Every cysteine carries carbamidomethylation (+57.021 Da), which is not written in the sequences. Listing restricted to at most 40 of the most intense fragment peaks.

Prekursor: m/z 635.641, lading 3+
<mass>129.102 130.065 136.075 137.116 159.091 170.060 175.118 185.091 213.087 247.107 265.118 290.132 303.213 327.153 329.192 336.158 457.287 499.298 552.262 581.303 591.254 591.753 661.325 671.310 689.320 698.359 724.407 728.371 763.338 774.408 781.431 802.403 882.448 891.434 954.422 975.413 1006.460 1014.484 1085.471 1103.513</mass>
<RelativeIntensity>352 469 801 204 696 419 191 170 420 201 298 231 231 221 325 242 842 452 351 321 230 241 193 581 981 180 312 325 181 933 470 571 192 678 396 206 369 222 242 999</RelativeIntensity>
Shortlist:
1. RESQTSIPDYFYDRK (high)
Theoretical neutral mass: 1903.9064 Da; Intensity explained: 55%; Cleavages seen: 7 of 14; Protein match: Tudor domain-containing protein 3 (TDRD3, Q9H7E2); Taxon: Homo sapiens; Measured neutral mass: 1903.901 Da; Order taken from the database: R1-S6, Y12-D13, R14-K15
Peak identities:
1103.513,y8
689.320,b6
774.408,a7
136.075,Imm-Y
891.434,y6
671.310,b6-H2O
802.403,b7
213.087,int(PD)
1006.460,y7
129.102,y1-H2O
552.262,y8^2+
728.371,y5
581.303,y4
336.158,b6-H2O^2+
303.213,y2
1014.484,b9
661.325,a6
185.091,int(PD-CO)

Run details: The sample material stems from Homo sapiens. Sample details: strain: HEK293; material: cells; extract: total proteome; method: SILAC labelling; fraction: 01. Protein cleavage by trypsin. The data were collected using HCD fragmentation.